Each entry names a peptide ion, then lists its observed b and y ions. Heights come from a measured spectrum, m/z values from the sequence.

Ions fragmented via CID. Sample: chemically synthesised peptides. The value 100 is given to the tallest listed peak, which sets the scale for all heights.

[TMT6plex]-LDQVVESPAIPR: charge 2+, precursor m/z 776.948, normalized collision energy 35
BEGIN PEAKS
MZ:458.28, int:100, annotation:b2
MZ:640.38, int:88, annotation:y6
MZ:1095.62, int:63, annotation:y10
MZ:913.52, int:62, annotation:b6
MZ:685.41, int:38, annotation:b4
MZ:868.49, int:31, annotation:y8
MZ:1281.73, int:26, annotation:b10
MZ:586.34, int:25, annotation:b3
MZ:1210.64, int:24, annotation:y11
MZ:1000.55, int:22, annotation:b7
MZ:553.35, int:20, annotation:y5
MZ:784.48, int:18, annotation:b5
MZ:769.42, int:16, annotation:y7
MZ:343.25, int:15, annotation:b1
MZ:967.56, int:15, annotation:y9
MZ:1168.64, int:13, annotation:b9
MZ:272.17, int:12, annotation:y2
MZ:1097.60, int:11, annotation:b8
MZ:385.26, int:3, annotation:y3
MZ:456.29, int:3, annotation:y4
MZ:1378.78, int:2, annotation:b11
END PEAKS

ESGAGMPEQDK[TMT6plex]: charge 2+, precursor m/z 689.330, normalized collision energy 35
BEGIN PEAKS
MZ:845.46, int:100, annotation:y5
MZ:533.20, int:15, annotation:b6
MZ:423.23, int:14, annotation:y5^2
MZ:581.29, int:7, annotation:y9^2
MZ:491.30, int:6, annotation:y2
MZ:1033.52, int:6, annotation:y7
MZ:376.28, int:5, annotation:y1
MZ:619.36, int:5, annotation:y3
MZ:488.75, int:3, annotation:y6^2
MZ:976.50, int:3, annotation:y6
MZ:517.26, int:2, annotation:y7^2
MZ:552.78, int:2, annotation:y8^2
MZ:748.40, int:2, annotation:y4
MZ:1002.38, int:2, annotation:b10
MZ:624.81, int:1, annotation:y10^2
MZ:630.26, int:1, annotation:b7
MZ:759.30, int:1, annotation:b8
MZ:887.36, int:1, annotation:b9
END PEAKS

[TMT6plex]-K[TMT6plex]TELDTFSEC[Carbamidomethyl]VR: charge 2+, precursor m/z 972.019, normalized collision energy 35
BEGIN PEAKS
MZ:1045.63, int:100, annotation:b5
MZ:898.41, int:98, annotation:y7
MZ:1356.61, int:20, annotation:y11
MZ:1126.52, int:19, annotation:y9
MZ:817.52, int:16, annotation:b3
MZ:884.96, int:16, annotation:b11^2
MZ:587.43, int:14, annotation:b1
MZ:434.22, int:13, annotation:y3
MZ:930.60, int:13, annotation:b4
MZ:835.43, int:11, annotation:b10^2
MZ:1509.82, int:11, annotation:b9
MZ:755.41, int:10, annotation:b9^2
MZ:1768.92, int:10, annotation:b11
MZ:797.36, int:7, annotation:y6
MZ:688.48, int:6, annotation:b2
MZ:1255.56, int:6, annotation:y10
MZ:650.29, int:5, annotation:y5
MZ:1013.44, int:5, annotation:y8
MZ:1293.75, int:4, annotation:b7
MZ:563.26, int:3, annotation:y4
MZ:1669.85, int:3, annotation:b10
MZ:628.28, int:2, annotation:y10^2
MZ:647.38, int:2, annotation:b7^2
MZ:690.89, int:2, annotation:b8^2
MZ:1146.68, int:2, annotation:b6
MZ:1380.78, int:2, annotation:b8
MZ:399.18, int:1, annotation:y6^2
MZ:573.84, int:1, annotation:b6^2
END PEAKS

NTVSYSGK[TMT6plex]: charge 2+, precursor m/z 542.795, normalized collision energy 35
BEGIN PEAKS
MZ:520.33, int:100, annotation:y3
MZ:770.42, int:89, annotation:y5
MZ:433.30, int:56, annotation:y2
MZ:683.39, int:40, annotation:y4
MZ:315.17, int:19, annotation:b3
MZ:869.49, int:19, annotation:y6
MZ:376.28, int:18, annotation:y1
MZ:652.29, int:17, annotation:b6
MZ:402.20, int:16, annotation:b4
MZ:435.25, int:16, annotation:y6^2
MZ:216.10, int:13, annotation:b2
MZ:485.77, int:6, annotation:y7^2
MZ:565.26, int:5, annotation:b5
MZ:385.72, int:4, annotation:y5^2
MZ:709.32, int:3, annotation:b7
MZ:342.20, int:2, annotation:y4^2
END PEAKS

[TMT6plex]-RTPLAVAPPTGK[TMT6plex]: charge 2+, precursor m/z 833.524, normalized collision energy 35
BEGIN PEAKS
MZ:728.45, int:100, annotation:y5
MZ:938.60, int:49, annotation:b7
MZ:799.49, int:31, annotation:y6
MZ:487.32, int:25, annotation:b2
MZ:867.56, int:18, annotation:b6
MZ:631.40, int:13, annotation:y4
MZ:376.28, int:11, annotation:y1
MZ:1179.73, int:11, annotation:y10
MZ:768.49, int:9, annotation:b5
MZ:1290.77, int:9, annotation:b11
MZ:433.30, int:7, annotation:y2
MZ:1280.78, int:6, annotation:y11
MZ:898.56, int:5, annotation:y7
MZ:534.34, int:4, annotation:y3
MZ:697.46, int:4, annotation:b4
MZ:969.59, int:4, annotation:y8
MZ:386.27, int:3, annotation:b1
MZ:469.80, int:2, annotation:b7^2
MZ:617.38, int:2, annotation:b10^2
MZ:1035.65, int:2, annotation:b8
MZ:1082.68, int:2, annotation:y9
MZ:1233.75, int:2, annotation:b10
MZ:434.28, int:1, annotation:b6^2
MZ:518.33, int:1, annotation:b8^2
MZ:645.89, int:1, annotation:b11^2
END PEAKS

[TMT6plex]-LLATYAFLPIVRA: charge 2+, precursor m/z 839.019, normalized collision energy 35
BEGIN PEAKS
MZ:794.49, int:100, annotation:b12^2
MZ:791.49, int:26, annotation:b5
MZ:815.51, int:25, annotation:y7
MZ:1049.61, int:18, annotation:y9
MZ:886.55, int:15, annotation:y8
MZ:1150.66, int:15, annotation:y10
MZ:527.38, int:14, annotation:b3
MZ:1221.70, int:14, annotation:y11
MZ:628.42, int:13, annotation:b4
MZ:1334.78, int:13, annotation:y12
MZ:343.25, int:12, annotation:b1
MZ:456.34, int:12, annotation:b2
MZ:1122.68, int:12, annotation:b8
MZ:1009.59, int:9, annotation:b7
MZ:555.36, int:7, annotation:y5
MZ:862.52, int:7, annotation:b6
MZ:668.45, int:5, annotation:y6
MZ:611.35, int:4, annotation:y11^2
MZ:345.22, int:3, annotation:y3
MZ:525.31, int:3, annotation:y9^2
MZ:667.90, int:3, annotation:y12^2
MZ:1332.81, int:3, annotation:b10
MZ:443.78, int:2, annotation:y8^2
MZ:458.31, int:2, annotation:y4
MZ:1219.73, int:2, annotation:b9
MZ:575.83, int:1, annotation:y10^2
MZ:1431.88, int:1, annotation:b11
END PEAKS

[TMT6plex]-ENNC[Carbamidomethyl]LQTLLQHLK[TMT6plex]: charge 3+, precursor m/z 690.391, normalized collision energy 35
BEGIN PEAKS
MZ:626.42, int:100, annotation:y3
MZ:376.28, int:94, annotation:y1
MZ:661.92, int:86, annotation:y9^2
MZ:489.36, int:71, annotation:y2
MZ:847.45, int:51, annotation:b12^2
MZ:790.91, int:33, annotation:b11^2
MZ:754.48, int:31, annotation:y4
MZ:490.83, int:28, annotation:y6^2
MZ:867.56, int:28, annotation:y5
MZ:860.41, int:27, annotation:b5
MZ:747.33, int:24, annotation:b4
MZ:313.71, int:23, annotation:y3^2
MZ:988.47, int:19, annotation:b6
MZ:1202.60, int:17, annotation:b8
MZ:1443.75, int:17, annotation:b10
MZ:473.26, int:15, annotation:b2
MZ:587.30, int:15, annotation:b3
MZ:605.38, int:15, annotation:y8^2
MZ:1089.52, int:15, annotation:b7
MZ:541.35, int:13, annotation:y7^2
MZ:855.98, int:12, annotation:y12^2
MZ:1315.69, int:12, annotation:b9
MZ:798.96, int:11, annotation:y11^2
MZ:359.21, int:10, annotation:b1
MZ:434.28, int:10, annotation:y5^2
MZ:980.65, int:9, annotation:y6
MZ:1081.69, int:9, annotation:y7
MZ:741.94, int:7, annotation:y10^2
MZ:377.74, int:2, annotation:y4^2
END PEAKS